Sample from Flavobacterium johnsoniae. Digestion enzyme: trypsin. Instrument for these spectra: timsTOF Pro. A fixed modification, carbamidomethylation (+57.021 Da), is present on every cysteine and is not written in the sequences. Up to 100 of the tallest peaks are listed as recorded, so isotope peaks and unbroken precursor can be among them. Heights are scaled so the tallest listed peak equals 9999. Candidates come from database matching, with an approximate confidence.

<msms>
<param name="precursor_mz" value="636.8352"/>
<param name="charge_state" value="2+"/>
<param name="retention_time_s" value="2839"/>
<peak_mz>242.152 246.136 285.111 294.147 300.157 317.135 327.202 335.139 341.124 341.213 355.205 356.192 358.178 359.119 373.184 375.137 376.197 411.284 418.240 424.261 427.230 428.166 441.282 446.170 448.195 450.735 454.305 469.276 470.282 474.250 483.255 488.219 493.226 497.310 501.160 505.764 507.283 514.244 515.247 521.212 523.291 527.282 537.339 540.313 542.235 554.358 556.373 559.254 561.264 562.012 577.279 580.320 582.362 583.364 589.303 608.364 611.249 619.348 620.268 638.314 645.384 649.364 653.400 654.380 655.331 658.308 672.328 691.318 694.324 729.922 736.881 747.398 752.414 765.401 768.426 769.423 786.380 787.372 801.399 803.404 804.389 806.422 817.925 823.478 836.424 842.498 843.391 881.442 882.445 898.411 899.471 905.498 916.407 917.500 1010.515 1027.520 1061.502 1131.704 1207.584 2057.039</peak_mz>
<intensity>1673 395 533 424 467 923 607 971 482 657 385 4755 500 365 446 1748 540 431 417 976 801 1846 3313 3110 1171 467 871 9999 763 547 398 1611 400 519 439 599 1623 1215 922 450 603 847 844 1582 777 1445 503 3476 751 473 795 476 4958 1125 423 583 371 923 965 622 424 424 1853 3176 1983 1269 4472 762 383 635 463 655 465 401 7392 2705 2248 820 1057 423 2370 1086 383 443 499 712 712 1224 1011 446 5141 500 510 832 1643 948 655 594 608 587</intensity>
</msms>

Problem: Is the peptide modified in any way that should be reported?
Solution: None.

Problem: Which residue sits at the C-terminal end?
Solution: It is asparagine (N).

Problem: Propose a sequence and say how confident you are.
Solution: IQNIIADMQLN, high

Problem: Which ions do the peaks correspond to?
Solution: 242.152: b(2), 300.157: int IAD, 356.192: b(3), 375.137: int DMQ, 441.282: a(4), 446.170: int ADMQ, 469.276: b(4), 470.282: b(4) M+1, 488.219: y(4)-NH3, 582.362: b(5), 583.364: b(5) M+1, 620.268: y(5), 653.400: b(6), 691.318: y(6), 768.426: b(7), 769.423: b(7) M+1, 786.380: y(7)-H2O, 787.372: y(7)-NH3, 804.389: y(7), 881.442: b(8)-H2O, 882.445: b(8)-H2O M+1, 899.471: b(8), 1010.515: b(9)-NH3, 1027.520: b(9)

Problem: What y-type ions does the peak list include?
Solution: y5, y6 and y7.

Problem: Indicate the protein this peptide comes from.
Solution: Phosphoglucomutase (BKM63_01935, A0A1J7BZD9), residues 565 to 575; it is shared, with other genes numbering 1.

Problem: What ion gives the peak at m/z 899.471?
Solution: You are looking at b(8) at m/z 899.471, which corresponds to the first 8 residues (IQNIIADM), charge 1+.